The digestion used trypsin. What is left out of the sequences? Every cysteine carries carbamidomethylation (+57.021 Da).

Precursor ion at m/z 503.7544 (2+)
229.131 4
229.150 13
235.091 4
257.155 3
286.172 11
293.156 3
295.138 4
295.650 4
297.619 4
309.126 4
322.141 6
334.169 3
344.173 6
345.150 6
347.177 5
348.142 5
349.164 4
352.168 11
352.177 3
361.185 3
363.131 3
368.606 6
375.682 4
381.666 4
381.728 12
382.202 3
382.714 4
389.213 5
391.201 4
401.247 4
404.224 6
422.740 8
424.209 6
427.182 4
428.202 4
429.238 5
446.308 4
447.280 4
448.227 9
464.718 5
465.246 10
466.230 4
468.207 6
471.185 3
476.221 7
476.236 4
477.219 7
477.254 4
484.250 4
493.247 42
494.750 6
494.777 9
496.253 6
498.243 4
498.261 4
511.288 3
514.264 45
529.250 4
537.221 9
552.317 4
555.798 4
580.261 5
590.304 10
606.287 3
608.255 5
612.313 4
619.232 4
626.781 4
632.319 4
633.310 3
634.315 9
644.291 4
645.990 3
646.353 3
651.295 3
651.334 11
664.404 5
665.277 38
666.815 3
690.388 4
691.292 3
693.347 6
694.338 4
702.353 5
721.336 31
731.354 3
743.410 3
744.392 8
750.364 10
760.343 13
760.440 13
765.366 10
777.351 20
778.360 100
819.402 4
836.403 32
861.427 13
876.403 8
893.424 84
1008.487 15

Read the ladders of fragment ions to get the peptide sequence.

A precursor at m/z 503.7544 with charge 2+ means a neutral mass of 1005.494 Da.

y series, read from the C-terminus, starting from water plus a proton (19.018):
y2 229.150: +210.132 = a gap (could be L/I + P, in either order)
y3 286.172: +57.022 = G
y5 514.264: +228.092 = a gap (could be D + L/I, or E + V, or M + P, or N + N, in either order)
y6 651.334: +137.070 = H
y7 765.366: +114.032 = N
y8 836.403: +71.037 = A
y9 893.424: +57.021 = G
End of the y ladder to MH+: 113.08 = L/I

We read the b series from the N-terminus, starting from a proton (1.007):
b(n) 493.247: +492.240 = a stretch that the mass alone does not identify
b(n) 590.304: +97.057 = P
b(n) 721.336: +131.032 = M
b(n) 778.360: +57.024 = G
MH+ less water exceeds the last b ion by 210.13, corresponding to a gap (could be L/I + P, in either order)

So far the sequence reads LGANHPMG(210.132 Da), with masses in place of the unread parts. Each L may be isoleucine.

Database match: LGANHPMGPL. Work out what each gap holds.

The gap of 210.132 is PL, calculated 210.137.
The whole peptide comes to 1005.507 Da, against 1005.494 measured.

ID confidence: 99%
Identified fragments: y2+ = 229.150, y3+ = 286.172, b6++ = 295.650, b7-H2O++ = 352.168, b5-NH3+ = 476.221, b5+ = 493.247, parent-H2O++ = 494.750, y5+ = 514.264, b6+ = 590.304, y6+ = 651.334, a7+ = 693.347, b7+ = 721.336, a8+ = 750.364, b8-H2O+ = 760.343, y7+ = 765.366, b8+ = 778.360, y8+ = 836.403, y9-NH3+ = 876.403, y9+ = 893.424